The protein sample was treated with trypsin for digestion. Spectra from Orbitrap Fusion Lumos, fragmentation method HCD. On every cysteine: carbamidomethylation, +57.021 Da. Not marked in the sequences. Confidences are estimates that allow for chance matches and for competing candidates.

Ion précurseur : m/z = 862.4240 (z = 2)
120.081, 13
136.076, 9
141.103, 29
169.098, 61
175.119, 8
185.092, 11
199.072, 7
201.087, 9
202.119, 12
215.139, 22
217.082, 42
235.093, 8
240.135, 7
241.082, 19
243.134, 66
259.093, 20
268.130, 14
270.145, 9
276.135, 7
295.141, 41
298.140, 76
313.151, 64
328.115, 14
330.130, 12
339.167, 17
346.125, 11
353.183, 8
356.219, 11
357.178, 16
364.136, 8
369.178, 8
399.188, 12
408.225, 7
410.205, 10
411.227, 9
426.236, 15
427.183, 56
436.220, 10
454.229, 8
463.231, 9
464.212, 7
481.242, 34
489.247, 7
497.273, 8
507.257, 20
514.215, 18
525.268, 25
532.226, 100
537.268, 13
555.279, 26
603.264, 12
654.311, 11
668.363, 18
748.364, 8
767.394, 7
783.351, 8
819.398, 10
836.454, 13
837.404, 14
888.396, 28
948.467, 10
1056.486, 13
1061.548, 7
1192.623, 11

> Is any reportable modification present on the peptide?
Negative.

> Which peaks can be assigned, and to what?
y2 = 235.093, y3 = 364.136, y5 = 532.226, y6 = 603.264, y9 = 888.396, y11 = 1056.486, b2 = 243.134, b3 = 356.219, b6 = 668.363, b8 = 836.454, b12 = 1192.623, y2-H2O = 217.082, y3-H2O = 346.125, y5-H2O = 514.215, a2 = 215.139, APA internal = 240.135, TAP internal = 270.145, PSQ-H2O internal = 295.141, PAE internal = 298.140, PSQ internal = 313.151, AEE internal = 330.130, PAPS internal = 353.183, APST internal = 357.178, APAE internal = 369.178, PSQP internal = 410.205, IPSQ internal = 426.236, PAEE internal = 427.183, PAPST internal = 454.229, PSQPA internal = 481.242, PAPSTA internal = 525.268

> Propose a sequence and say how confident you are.
LEIPSQPAPSTAPAEES
Conf.: 0.99

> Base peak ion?
The peak at m/z 532.226 is y5: the last 5 residues (PAEES), charge 1+.

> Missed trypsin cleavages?
Missed sites: 0.

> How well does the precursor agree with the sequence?
theoretical_mz=862.4229; error=+1.3 ppm.

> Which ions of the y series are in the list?
y2, y3, y5, y6, y9 and y11.